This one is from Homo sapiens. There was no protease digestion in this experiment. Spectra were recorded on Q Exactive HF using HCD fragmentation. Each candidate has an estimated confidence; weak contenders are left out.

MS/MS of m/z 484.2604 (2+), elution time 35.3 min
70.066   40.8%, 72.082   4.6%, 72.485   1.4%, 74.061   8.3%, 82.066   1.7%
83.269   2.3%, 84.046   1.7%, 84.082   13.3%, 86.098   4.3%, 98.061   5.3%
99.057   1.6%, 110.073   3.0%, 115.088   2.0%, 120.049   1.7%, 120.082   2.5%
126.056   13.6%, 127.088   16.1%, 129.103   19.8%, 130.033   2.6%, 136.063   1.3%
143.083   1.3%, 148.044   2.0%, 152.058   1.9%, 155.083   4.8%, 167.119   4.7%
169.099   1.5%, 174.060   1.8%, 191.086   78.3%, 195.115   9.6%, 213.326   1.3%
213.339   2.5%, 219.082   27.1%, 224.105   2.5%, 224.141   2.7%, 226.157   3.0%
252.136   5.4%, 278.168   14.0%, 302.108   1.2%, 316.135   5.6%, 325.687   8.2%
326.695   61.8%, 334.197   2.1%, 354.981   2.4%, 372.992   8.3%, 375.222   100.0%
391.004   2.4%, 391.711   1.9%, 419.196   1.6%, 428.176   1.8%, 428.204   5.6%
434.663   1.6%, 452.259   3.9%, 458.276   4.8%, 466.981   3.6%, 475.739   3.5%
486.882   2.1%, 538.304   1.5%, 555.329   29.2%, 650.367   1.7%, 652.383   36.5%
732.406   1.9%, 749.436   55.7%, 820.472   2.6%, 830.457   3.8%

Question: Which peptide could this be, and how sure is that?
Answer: M[Oxidation]APPPPRSV - very high

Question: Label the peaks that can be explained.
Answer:
Imm-P	70.066
Imm-V	72.082
a(1)+	120.049
b(2)-CH4SO+	155.083
internal-PP-CO	167.119
internal-AP	169.099
a(2)+	191.086
internal-PP	195.115
b(2)+	219.082
b(3)-CH4SO+	252.136
y(5)++	278.168
b(3)+	316.135
y(6)++	326.695
y(7)++	375.222
parent-CH4SO++	452.259
y(4)+	458.276
y(5)-NH3+	538.304
y(5)+	555.329
y(6)+	652.383
y(7)-NH3+	732.406
y(7)+	749.436
y(8)+	820.472

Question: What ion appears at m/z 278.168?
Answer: The ion at m/z 278.168 is y(5)++, corresponding to the last 5 residues (PPRSV), charge 2+.